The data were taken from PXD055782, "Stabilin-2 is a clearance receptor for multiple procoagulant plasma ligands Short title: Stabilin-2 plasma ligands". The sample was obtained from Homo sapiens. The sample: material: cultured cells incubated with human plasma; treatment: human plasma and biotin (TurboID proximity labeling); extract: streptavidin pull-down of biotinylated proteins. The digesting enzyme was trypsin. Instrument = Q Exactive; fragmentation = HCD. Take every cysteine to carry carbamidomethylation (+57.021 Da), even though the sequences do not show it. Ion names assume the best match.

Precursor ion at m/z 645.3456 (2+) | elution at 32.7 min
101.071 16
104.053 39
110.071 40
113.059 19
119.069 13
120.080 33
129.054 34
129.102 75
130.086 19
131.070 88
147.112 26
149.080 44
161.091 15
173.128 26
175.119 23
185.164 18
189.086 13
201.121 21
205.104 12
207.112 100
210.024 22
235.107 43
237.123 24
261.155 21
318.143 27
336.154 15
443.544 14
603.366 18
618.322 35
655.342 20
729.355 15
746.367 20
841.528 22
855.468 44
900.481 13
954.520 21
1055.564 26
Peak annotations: 110.071 is H immonium; 120.080 is F immonium; 129.102 is y1-H2O; 130.086 is y1-NH3; 147.112 is y1; 173.128 is internal-TV-CO; 201.121 is internal-TV; 207.112 is a2; 235.107 is b2; 261.155 is y2; 318.143 is b3-H2O; 336.154 is b3; 655.342 is y5; 855.468 is y7; 900.481 is b8; 954.520 is y8; 1055.564 is y9
Likeliest peptide: SFTVSLHKENK [confident]
Molecular formula: C57H92N16O18 | Intensity explained: 53% | Protein match: UDP-glucose:glycoprotein glucosyltransferase 2 (UGGT2, Q9NYU1) | Protein positions: 1215-1225 | Measured neutral mass: 1288.677 Da | Stretches of unproven order: S1-F2, S5-L6, H7-K8